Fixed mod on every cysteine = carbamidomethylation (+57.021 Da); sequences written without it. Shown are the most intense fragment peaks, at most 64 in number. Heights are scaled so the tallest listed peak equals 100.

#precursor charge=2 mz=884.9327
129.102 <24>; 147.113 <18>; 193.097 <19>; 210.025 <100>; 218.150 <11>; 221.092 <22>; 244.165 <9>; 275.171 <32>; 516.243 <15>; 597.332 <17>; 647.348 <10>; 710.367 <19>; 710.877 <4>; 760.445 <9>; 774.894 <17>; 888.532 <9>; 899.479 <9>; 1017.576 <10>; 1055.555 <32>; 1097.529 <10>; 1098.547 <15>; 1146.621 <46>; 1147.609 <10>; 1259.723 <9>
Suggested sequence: GYECIEEKLQMLGAK
How sure: high
Lower-ranked matches: none in contention
Mods: only the fixed ones; Chemical formula: C76H125N19O25S2; Cleavages seen: 10 of 14; Protein match: UDP-N-acetylglucosamine 1-carboxyvinyltransferase (murA, Q88P88); Residues: 401-415; Neutral mass: 1767.851 Da
Peak identities:
129.10	y1-H2O
147.11	y1
193.10	a2
218.15	y2
221.09	b2
275.17	y3
647.35	y6
710.37	y12 2+
760.45	y7
774.89	y13 2+
888.53	y8
1017.58	y9
1146.62	y10

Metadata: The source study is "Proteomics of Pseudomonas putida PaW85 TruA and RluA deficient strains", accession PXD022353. This one is from Pseudomonas putida KT2440. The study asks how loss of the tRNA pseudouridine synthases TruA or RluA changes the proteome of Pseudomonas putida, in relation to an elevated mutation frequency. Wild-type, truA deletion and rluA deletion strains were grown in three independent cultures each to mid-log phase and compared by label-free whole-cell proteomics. Proteins were digested with trypsin. Tandem mass spectra were obtained on LTQ Orbitrap XL.